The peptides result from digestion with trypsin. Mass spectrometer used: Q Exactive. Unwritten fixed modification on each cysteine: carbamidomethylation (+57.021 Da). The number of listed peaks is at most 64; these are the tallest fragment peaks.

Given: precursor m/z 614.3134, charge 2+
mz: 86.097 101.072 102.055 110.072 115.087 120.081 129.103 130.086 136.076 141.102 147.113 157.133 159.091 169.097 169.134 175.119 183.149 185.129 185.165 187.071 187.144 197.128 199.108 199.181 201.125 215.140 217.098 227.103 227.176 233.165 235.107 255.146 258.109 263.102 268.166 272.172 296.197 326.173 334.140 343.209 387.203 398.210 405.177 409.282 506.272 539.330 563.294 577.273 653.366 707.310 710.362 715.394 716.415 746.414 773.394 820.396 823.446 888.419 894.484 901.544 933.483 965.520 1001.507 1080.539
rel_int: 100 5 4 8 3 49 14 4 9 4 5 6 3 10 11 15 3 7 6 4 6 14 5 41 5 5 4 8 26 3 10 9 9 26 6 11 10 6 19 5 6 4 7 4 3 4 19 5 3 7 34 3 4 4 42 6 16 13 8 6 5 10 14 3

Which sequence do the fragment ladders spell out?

The precursor ion (m/z 614.3134, charge 2+) has a neutral mass of 1226.612 Da.

Starting from water plus a proton (19.018), the y series reads from the C-terminus:
y1 175.119: +156.101 = R
y2 272.172: +97.053 = P
y3 343.209: +71.037 = A
y4 506.272: +163.063 = Y
y5 563.294: +57.022 = G
y6 710.362: +147.068 = F
y7 823.446: +113.084 = L/I
y8 894.484: +71.038 = A
y9 965.520: +71.036 = A
y10 1080.539: +115.019 = D
Delta (MH+ - last y): 147.08 = F

b series | from N-terminus | start H+ (1.007):
b2 263.102: +262.095 = a gap (could be D + F, or M + M, in either order)
b3 334.140: +71.038 = A
b4 405.177: +71.037 = A

Calculated mass 1226.608 Da; matched peptide FDAALFGYAPR. Caveat: nothing in these steps tells L from I.

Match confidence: confident, 99%
Explained peaks: y1+ = 175.12, y2+ = 272.17, y3+ = 343.21, y4+ = 506.27, y5+ = 563.29, y6+ = 710.36, y7+ = 823.45, y8+ = 894.48, y9+ = 965.52, y10+ = 1080.54, b2+ = 263.10, b3+ = 334.14, b4+ = 405.18, y2-NH3+ = 255.15, a2+ = 235.11, internal AP-CO = 141.10, internal AL-CO = 157.13, internal AP = 169.10, internal AL = 185.13, internal DA = 187.07, internal DAA = 258.11, L/I immonium = 86.10, F immonium = 120.08, Y immonium = 136.08